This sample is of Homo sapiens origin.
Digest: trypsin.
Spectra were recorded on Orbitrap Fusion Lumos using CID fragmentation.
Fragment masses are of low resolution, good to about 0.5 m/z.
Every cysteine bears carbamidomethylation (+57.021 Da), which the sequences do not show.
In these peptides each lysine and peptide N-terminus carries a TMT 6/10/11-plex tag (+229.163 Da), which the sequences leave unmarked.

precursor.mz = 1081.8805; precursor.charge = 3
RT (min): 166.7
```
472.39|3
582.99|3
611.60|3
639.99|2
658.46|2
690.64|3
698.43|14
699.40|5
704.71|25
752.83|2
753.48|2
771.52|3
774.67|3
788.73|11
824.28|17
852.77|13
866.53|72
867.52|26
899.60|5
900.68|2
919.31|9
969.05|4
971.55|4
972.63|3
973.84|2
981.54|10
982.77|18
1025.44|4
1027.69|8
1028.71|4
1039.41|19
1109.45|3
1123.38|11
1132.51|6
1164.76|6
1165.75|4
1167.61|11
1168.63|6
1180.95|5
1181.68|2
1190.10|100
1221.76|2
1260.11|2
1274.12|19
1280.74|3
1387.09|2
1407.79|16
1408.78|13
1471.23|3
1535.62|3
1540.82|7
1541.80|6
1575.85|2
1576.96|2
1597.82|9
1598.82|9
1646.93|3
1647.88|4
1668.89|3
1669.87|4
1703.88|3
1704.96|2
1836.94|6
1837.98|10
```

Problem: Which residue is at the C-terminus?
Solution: It is arginine (R).

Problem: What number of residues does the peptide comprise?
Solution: A total of 28 residues.

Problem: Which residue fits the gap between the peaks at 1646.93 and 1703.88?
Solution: Measured gap 56.95 versus residue mass 57.02: a match to glycine (G).

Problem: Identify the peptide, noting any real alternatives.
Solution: {"LEWLQQHGGEPAAGPYLSVDPAPPAEER": "99%"}

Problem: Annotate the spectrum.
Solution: y6 698.43; y8 866.53; y9 981.54; y11 1167.61; y12 1280.74; y14 1540.82; y15 1597.82; y16 1668.89; y18 1836.94; y18^2 919.31; b2 472.39; b3 658.46; b4 771.52; b5 899.60; b6 1027.69; b7 1164.76; b7^2 582.99; b8 1221.76; b8^2 611.60; b9^2 639.99; b10 1407.79; b10^2 704.71; b12 1575.85; b12^2 788.73; b13 1646.93; b13^2 824.28; b14 1703.88; b14^2 852.77; b16^2 982.77; b17^2 1039.41; b20^2 1190.10; b22^2 1274.12; b27^2 1535.62; b19-H2O^2 1123.38; y6 isotope 699.40; y8 isotope 867.52; b5 isotope 900.68; b6 isotope 1028.71; b7 isotope 1165.75; y11 isotope 1168.63; b10 isotope 1408.78; y14 isotope 1541.80; b12 isotope 1576.96; y15 isotope 1598.82; b13 isotope 1647.88; y16 isotope 1669.87; b14 isotope 1704.96